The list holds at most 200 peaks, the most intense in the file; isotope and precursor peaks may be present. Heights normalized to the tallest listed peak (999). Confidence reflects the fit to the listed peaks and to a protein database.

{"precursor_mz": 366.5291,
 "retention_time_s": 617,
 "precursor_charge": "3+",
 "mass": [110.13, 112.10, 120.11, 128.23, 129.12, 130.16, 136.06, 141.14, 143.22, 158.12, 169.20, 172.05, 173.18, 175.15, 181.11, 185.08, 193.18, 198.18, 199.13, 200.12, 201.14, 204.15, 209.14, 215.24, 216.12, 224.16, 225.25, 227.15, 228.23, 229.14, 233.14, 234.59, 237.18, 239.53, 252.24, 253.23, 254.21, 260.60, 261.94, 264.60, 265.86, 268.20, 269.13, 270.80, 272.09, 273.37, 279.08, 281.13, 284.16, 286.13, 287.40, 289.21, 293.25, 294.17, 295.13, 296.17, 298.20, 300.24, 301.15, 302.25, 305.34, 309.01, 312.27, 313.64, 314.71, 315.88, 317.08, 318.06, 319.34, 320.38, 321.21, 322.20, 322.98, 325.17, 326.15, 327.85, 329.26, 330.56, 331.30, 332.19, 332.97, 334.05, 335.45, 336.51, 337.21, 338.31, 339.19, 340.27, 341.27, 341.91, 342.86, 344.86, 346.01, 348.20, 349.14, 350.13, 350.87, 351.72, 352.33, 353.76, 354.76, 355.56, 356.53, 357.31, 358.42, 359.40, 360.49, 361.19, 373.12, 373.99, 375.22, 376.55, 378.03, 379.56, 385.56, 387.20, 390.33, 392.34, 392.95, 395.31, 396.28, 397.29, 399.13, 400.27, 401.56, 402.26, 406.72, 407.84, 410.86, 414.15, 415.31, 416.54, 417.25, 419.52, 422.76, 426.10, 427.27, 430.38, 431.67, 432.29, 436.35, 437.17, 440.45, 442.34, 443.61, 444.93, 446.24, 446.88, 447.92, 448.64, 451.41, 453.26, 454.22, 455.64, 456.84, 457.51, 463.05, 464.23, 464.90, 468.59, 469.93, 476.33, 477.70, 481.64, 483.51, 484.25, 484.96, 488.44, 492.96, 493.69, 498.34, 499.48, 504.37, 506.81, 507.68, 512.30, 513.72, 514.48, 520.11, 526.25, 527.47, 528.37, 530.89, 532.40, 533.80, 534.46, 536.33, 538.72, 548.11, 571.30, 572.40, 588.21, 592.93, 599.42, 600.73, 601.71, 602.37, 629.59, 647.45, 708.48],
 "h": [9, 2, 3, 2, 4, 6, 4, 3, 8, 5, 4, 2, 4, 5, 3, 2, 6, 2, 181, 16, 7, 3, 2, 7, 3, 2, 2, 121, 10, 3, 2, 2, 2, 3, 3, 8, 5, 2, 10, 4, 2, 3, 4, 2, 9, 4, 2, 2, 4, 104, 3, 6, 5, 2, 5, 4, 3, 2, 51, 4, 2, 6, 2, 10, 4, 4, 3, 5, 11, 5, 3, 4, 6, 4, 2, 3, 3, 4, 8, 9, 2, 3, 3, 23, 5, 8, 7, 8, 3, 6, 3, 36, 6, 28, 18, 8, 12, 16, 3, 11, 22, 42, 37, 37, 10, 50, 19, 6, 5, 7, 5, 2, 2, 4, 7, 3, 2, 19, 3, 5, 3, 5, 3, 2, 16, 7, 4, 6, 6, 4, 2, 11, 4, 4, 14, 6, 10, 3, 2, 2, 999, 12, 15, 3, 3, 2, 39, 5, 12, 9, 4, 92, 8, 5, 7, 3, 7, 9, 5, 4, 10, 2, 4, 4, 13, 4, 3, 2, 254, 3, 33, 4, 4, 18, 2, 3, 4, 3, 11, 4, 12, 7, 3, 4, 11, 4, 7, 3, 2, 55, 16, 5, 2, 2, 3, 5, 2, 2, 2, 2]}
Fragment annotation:
| m/z | ion |
|---|---|
| 199.13 | a2 |
| 227.15 | b2 |
| 286.13 | y5^2+ |
| 354.76 | y6^2+ |
| 359.40 | y3 |
| 436.35 | y7^2+ |
| 453.26 | b8-H2O^2+ |
| 492.96 | y8^2+ |
| 571.30 | y5 |
| 572.40 | y5 isotope |
Sequences that fit:
#1 LLYHPDSPR: secure
Mods: none
Matched intensity: 60%
Backbone bonds with an ion: 5 of 8
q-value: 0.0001

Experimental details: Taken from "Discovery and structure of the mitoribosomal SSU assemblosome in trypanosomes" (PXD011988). The sample originates from Trypanosoma brucei brucei TREU927. Sample details: strain: TREU927; material: affinity-purified mitoribosomal small subunit assembly intermediate. The proteins had been digested by trypsin. The measurements were made on LTQ Orbitrap Elite. Fragments were measured at unit resolution, so match them within 0.5 m/z.